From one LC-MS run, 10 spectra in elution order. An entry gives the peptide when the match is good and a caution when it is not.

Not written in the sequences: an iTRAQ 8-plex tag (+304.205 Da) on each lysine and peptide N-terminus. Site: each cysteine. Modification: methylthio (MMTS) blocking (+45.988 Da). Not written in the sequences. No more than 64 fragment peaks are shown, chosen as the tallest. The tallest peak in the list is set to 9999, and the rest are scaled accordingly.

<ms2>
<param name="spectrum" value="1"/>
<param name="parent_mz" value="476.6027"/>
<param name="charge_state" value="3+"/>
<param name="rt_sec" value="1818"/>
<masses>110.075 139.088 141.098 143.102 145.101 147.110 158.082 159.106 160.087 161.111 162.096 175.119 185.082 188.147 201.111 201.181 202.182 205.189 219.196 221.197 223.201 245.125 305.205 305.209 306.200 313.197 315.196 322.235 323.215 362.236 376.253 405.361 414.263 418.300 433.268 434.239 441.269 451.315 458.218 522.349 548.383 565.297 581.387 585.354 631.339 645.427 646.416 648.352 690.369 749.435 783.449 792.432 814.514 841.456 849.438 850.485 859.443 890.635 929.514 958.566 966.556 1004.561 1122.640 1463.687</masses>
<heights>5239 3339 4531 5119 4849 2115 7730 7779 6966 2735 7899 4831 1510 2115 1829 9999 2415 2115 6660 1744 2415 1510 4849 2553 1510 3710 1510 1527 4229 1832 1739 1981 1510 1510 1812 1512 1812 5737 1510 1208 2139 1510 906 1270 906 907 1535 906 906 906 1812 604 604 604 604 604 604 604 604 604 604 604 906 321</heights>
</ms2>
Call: GAGASAEEK
Match confidence: tentative
Not ruled out: none
Peak labels: 305.209 = intact tag; 362.236 = b1; 433.268 = b2; 434.239 = y5^2+; 451.315 = y1; 648.352 = b5

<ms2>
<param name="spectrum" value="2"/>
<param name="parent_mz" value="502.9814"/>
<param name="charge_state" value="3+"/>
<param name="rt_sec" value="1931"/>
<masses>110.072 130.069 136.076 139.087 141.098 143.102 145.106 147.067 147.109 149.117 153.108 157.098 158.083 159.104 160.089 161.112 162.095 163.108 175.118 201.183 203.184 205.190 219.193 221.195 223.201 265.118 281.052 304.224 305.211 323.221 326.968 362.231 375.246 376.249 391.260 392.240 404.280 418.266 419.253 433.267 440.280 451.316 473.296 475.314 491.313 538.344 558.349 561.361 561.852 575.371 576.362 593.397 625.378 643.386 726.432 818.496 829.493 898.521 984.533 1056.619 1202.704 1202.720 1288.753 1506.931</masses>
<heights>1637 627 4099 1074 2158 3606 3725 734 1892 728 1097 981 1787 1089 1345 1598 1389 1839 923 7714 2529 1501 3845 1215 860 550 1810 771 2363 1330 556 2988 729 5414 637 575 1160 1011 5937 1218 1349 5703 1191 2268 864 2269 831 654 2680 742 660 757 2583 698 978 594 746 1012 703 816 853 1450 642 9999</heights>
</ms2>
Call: none found

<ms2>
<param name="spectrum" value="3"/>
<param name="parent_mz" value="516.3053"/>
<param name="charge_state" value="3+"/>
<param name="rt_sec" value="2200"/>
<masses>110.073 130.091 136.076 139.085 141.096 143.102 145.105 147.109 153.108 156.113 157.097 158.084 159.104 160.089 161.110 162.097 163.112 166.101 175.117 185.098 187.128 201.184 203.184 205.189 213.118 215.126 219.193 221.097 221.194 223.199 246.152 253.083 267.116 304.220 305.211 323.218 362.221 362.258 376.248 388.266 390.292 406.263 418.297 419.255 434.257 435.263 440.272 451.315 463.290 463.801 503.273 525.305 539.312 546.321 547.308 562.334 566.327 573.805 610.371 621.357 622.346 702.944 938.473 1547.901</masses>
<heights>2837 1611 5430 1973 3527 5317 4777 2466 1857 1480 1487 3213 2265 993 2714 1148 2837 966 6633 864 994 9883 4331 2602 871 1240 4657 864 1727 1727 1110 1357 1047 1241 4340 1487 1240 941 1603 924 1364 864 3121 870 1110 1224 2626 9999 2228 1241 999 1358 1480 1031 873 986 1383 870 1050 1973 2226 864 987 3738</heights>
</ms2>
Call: not identified

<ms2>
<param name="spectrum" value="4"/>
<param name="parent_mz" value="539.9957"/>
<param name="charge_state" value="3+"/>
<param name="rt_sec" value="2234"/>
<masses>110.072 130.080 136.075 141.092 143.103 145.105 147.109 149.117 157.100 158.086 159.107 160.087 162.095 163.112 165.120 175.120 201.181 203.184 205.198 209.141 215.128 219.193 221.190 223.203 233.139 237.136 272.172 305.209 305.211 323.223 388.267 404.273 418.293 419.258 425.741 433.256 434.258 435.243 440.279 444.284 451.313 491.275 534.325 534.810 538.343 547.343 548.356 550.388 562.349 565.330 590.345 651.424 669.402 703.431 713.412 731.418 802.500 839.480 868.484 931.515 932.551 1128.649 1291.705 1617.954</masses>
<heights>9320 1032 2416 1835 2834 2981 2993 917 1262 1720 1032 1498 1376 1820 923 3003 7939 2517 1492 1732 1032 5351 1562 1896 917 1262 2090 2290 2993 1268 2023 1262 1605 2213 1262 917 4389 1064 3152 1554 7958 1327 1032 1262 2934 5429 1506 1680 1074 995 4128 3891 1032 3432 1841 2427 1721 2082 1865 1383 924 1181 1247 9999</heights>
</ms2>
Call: EGVLVEHVK
Match confidence: good
Not ruled out: EIPSHVLSK (speculative)
More than one sequence is compatible with the scan.
Order not fixed by the main ion series: E6-H7
Peak labels for the first candidate: 110.072 = immonium H; 305.211 = intact tag; 434.258 = b1; 451.313 = y1; 491.275 = b2; 534.325 = prec-17^3+; 534.810 = b7^2+; 550.388 = y2; 562.349 = a3; 590.345 = b3; 703.431 = b4; 802.500 = b5

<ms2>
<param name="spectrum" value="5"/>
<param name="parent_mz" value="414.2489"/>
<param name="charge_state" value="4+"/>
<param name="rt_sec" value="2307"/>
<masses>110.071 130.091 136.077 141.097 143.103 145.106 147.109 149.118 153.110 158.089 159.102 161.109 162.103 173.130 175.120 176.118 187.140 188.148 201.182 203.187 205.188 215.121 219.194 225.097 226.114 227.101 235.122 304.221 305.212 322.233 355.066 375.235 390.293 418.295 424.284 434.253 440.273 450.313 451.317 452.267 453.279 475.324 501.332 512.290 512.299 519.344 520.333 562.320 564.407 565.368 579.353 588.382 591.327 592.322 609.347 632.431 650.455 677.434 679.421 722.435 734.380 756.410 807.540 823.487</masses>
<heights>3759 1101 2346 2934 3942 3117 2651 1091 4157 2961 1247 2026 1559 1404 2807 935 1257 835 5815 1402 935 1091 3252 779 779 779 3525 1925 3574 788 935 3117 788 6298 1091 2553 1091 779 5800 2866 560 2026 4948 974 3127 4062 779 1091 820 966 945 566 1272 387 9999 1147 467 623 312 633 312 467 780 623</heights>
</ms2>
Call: unidentified

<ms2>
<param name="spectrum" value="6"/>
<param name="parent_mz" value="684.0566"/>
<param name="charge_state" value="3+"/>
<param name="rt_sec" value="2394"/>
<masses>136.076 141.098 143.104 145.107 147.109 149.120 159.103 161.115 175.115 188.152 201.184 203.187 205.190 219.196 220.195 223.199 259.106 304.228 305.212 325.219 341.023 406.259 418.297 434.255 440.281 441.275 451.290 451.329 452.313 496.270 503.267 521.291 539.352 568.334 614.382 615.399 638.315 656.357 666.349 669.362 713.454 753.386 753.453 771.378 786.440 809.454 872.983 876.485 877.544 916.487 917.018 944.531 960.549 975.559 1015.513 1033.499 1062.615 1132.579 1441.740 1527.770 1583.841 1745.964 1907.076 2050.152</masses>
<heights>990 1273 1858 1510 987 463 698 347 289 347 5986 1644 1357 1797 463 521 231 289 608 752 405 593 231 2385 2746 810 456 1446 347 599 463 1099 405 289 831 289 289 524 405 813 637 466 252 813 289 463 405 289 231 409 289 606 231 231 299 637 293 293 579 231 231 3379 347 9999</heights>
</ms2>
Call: unidentified

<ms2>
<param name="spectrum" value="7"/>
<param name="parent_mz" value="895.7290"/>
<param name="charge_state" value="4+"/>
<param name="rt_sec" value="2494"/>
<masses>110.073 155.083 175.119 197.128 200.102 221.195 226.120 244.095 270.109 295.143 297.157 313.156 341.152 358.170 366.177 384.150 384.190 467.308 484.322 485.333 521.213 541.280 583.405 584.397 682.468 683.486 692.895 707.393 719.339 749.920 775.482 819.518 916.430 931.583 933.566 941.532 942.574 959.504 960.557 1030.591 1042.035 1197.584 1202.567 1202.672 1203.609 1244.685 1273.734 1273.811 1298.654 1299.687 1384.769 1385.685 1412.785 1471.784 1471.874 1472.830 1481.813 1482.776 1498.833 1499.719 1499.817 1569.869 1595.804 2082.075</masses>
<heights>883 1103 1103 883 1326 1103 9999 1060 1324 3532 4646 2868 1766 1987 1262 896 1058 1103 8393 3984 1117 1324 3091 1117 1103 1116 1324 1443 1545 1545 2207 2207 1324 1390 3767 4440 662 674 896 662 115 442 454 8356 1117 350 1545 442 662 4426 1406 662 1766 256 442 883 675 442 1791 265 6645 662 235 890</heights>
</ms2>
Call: RVASGPSPGEGISPQSAQAPQAPGDNHVVPVLR
Match confidence: good
Not ruled out: none
Order not fixed by the main ion series: R1-G5, P6-G11, P14-Q18, P20-A22, P23-D25, P30-L32
Peak labels: 110.073 = immonium H; 155.083 = internal GP; 175.119 = y1; 197.128 = internal VP; 200.102 = internal AQ; 226.120 = internal PQ; 244.095 = internal GEG; 270.109 = internal PGD; 297.157 = internal QAP; 358.170 = internal SAQA; 384.150 = internal PGDN; 384.190 = internal PQSA; 484.322 = y4; 521.213 = internal PGDNH; 682.468 = y6; 749.920 = y14^2+; 775.482 = b5; 819.518 = y7; 933.566 = y8; 941.532 = b7-18; 1030.591 = y9-18; 1202.672 = y11; 1299.687 = b11; 1412.785 = b12; 1481.813 = b13-18; 1482.776 = b13-17; 1498.833 = y14; 1499.817 = b13; 1569.869 = y15; 2082.075 = b19

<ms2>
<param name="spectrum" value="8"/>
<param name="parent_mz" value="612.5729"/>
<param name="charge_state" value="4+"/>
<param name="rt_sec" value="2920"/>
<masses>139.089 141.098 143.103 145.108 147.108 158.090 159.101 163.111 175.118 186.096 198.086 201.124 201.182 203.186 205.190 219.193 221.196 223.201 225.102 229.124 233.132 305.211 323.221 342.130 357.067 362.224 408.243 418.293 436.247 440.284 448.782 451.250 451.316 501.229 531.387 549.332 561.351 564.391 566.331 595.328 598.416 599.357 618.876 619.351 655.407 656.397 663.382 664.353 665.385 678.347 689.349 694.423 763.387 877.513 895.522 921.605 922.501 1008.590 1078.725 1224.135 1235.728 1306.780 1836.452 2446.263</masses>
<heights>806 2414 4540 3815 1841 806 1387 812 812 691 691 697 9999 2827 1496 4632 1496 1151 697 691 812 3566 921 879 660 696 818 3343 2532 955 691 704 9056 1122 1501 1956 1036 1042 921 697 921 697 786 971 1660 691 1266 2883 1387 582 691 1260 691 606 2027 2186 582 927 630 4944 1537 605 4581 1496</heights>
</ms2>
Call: not identified

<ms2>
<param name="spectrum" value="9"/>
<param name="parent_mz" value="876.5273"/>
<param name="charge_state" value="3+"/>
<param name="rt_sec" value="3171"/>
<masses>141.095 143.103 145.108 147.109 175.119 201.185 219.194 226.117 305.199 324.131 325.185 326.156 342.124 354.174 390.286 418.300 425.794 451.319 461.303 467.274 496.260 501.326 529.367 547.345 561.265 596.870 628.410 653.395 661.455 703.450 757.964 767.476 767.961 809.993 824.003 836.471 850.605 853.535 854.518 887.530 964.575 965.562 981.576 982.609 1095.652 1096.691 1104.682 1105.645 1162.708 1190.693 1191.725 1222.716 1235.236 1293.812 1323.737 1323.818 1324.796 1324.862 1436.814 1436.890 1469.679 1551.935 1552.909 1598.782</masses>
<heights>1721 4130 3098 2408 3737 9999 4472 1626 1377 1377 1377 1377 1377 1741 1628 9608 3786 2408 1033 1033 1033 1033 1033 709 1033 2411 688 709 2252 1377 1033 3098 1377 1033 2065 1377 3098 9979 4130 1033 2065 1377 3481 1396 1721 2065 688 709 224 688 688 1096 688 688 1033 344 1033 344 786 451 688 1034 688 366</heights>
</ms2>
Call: LKPEDITQIQPQQLVLR
Match confidence: firm
Not ruled out: none
Order not fixed by the main ion series: P3-D5, I6-T7, Q8-I9, P11-Q12, Q13-L16
Peak labels: 175.119 = y1; 418.300 = b1; 425.794 = b2^2+; 628.410 = y5; 653.395 = y11-18^2+; 824.003 = b9^2+; 850.605 = b2; 853.535 = y7; 964.575 = y8-17; 981.576 = y8; 1105.645 = y16^2+; 1191.725 = b5; 1222.716 = y10

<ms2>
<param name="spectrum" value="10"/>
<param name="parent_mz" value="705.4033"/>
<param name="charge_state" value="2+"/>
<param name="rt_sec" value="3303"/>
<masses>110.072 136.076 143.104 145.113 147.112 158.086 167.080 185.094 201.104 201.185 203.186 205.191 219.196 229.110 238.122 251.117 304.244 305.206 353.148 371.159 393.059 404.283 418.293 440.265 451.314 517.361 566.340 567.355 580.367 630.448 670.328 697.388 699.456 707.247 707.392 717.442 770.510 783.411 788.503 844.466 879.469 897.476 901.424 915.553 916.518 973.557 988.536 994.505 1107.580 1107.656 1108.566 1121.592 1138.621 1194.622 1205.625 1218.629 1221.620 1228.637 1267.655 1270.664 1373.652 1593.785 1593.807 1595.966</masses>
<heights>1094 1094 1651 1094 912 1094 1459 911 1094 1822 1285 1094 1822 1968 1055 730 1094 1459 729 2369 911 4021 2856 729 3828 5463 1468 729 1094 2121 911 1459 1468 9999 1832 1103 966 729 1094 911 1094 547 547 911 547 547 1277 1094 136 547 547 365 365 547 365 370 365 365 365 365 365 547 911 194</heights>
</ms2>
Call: unknown

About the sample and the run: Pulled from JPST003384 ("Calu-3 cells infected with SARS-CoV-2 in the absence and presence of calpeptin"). The sample was obtained from Homo sapiens. The sample: strain: Calu-3; material: cells. Protease: trypsin. Measured on TripleTOF 5600.